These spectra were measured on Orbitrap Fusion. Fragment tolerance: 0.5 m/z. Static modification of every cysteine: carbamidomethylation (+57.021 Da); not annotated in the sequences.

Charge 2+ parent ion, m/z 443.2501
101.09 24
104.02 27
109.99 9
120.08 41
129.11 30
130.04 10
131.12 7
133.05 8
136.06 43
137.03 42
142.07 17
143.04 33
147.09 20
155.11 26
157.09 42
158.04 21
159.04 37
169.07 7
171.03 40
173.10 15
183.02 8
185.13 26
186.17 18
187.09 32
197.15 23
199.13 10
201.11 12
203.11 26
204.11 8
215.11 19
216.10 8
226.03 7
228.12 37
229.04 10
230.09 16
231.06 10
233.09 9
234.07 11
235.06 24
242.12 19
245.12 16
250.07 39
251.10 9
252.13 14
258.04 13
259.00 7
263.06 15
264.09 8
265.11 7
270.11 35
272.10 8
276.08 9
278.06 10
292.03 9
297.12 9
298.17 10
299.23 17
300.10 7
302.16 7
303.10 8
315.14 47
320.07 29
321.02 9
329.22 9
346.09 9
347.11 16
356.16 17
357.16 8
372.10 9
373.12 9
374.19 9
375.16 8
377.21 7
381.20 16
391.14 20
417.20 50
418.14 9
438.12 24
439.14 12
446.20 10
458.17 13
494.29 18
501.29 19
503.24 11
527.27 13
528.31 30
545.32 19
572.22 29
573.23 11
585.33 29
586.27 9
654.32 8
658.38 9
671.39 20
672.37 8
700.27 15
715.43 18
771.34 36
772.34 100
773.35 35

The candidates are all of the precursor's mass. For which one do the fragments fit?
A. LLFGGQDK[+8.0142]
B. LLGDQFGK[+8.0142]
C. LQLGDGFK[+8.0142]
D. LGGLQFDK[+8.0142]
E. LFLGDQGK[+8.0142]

D (LGGLQFDK[+8.0142]). b and y ions that find a matching peak: 5 for A, 3 for B, 5 for C, 10 for D and 4 for E.

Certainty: high
Annotated peaks: 120.08 -> imm. F | 143.04 -> a2 | 155.11 -> y1 | 171.03 -> b2 | 228.12 -> b3 | 252.13 -> y2-H2O | 270.11 -> y2 | 417.20 -> y3 | 418.14 -> y3 M+1 | 527.27 -> y4-H2O | 545.32 -> y4 | 658.38 -> y5 | 715.43 -> y6 | 772.34 -> y7 | 773.35 -> y7 M+1